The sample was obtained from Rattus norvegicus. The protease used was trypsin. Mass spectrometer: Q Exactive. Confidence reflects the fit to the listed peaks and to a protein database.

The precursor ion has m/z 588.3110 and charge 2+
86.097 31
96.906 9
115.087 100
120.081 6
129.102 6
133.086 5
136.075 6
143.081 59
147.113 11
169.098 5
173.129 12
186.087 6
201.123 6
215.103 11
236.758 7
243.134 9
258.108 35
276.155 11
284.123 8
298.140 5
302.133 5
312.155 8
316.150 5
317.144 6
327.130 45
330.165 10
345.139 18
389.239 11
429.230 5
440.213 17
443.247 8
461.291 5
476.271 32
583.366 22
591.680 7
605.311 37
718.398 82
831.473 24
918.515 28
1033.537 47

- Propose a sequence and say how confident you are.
  [+43.0058]-VDSLLESLEK
Match probability: 85%
Other possibilities: n/a

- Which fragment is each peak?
  a1 115.09; y6 718.40; b1 143.08; y9 1033.54; b3-H2O 327.13; y5 605.31; b2 258.11; y4 476.27; imm. L/I 86.10; y8 918.52; y7 831.47; b3 345.14; b4-H2O 440.21; internal-SL-CO 173.13; y2 276.16; y3 389.24; y1 147.11; internal-LES 330.17; internal-LE 243.13; internal-SLLE 443.25; internal-LES-H2O 312.16; a3 317.14; y1-H2O 129.10; internal-SL 201.12; internal-DSL 316.15; internal-DSL-H2O 298.14

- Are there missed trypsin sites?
  No site was missed.

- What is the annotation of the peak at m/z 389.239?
  The identity of the m/z 389.239 peak is y3: the last 3 residues (LEK), charge 1+.

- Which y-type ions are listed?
  y1, y2, y3, y4, y5, y6, y7, y8 and y9.